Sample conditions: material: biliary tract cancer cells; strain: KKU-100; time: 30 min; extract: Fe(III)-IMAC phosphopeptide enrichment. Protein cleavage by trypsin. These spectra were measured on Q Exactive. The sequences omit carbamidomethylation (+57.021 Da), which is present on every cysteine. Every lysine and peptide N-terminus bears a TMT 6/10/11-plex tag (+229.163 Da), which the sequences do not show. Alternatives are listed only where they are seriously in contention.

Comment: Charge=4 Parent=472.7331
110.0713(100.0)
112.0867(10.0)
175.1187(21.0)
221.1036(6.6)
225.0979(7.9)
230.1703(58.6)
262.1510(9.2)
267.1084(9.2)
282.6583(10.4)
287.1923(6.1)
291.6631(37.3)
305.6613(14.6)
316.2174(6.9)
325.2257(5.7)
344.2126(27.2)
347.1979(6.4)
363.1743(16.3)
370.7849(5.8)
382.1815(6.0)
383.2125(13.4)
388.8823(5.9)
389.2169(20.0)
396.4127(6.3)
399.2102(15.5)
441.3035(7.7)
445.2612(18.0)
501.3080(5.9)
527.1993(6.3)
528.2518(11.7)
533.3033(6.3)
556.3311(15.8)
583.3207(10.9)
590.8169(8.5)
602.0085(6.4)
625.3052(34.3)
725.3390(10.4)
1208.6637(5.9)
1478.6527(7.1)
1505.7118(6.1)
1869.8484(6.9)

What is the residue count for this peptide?
Length: 11 residues.

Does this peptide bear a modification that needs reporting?
Yes, list phosphorylation on T6.

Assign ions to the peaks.
175.1187 is y1 | 262.1510 is y2 | 399.2102 is y3 | 528.2518 is y4 | 625.3052 is y5 | 344.2126 is b1 | 305.6613 is b3++ | 725.3390 is b4 | 363.1743 is b4++ | 382.1815 is y3-NH3 | 533.3033 is y7-H3PO4++ | 590.8169 is y8-H3PO4++ | 583.3207 is b6-H3PO4++ | 316.2174 is a1 | 445.2612 is a2 | 225.0979 is int(HS) | 267.1084 is int(EH) | 110.0713 is immonium H | 112.0867 is immonium R-NH3 | 230.1703 is cleaved tag

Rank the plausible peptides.
NEHDKT[Phospho]PEHSR
Estimated confidence: 99%

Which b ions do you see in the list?
b1, b3 and b4.